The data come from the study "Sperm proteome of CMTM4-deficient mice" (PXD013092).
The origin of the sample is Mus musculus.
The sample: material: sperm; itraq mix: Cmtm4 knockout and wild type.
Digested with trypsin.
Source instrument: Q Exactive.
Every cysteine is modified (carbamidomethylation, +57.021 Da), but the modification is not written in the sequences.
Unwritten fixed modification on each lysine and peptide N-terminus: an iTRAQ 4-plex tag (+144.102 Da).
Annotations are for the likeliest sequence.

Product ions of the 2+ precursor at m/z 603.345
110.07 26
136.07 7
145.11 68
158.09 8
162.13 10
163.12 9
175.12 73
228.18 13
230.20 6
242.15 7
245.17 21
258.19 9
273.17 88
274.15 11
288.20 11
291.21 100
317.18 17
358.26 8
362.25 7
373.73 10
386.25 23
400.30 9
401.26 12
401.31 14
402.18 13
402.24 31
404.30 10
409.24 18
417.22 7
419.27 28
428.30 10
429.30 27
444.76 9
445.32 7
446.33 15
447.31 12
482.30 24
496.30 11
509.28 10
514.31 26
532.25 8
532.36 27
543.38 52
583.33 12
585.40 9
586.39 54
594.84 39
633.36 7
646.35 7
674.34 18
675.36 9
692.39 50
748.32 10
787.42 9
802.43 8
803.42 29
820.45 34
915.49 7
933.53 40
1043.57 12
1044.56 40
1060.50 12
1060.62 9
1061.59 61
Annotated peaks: {"291.21": "y1", "419.27": "y2", "532.36": "y3", "692.39": "y4", "820.45": "y5", "933.53": "y6", "273.17": "b1", "386.25": "b2", "514.31": "b3", "674.34": "b4", "787.42": "b5", "915.49": "b6", "401.26": "y2-H2O", "402.24": "y2-NH3", "675.36": "y4-NH3", "803.42": "y5-NH3", "496.30": "b3-H2O", "245.17": "a1", "358.26": "a2", "646.35": "a4", "594.84": "prec-NH3++", "242.15": "internal-IQ", "402.18": "internal-IQC", "145.11": "intact tag"}
Rank 1: QIQCLQK
Estimated confidence: 90%
Mods: only the fixed ones; Matched intensity: 51%; Bond coverage: 6 of 6; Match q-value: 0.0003; From protein: cAMP-dependent protein kinase type I-alpha regulatory subunit (Prkar1a, Q9DBC7); Protein positions: 64-70; Protein's organism: Mus musculus; Precursor neutral mass: 1204.675 Da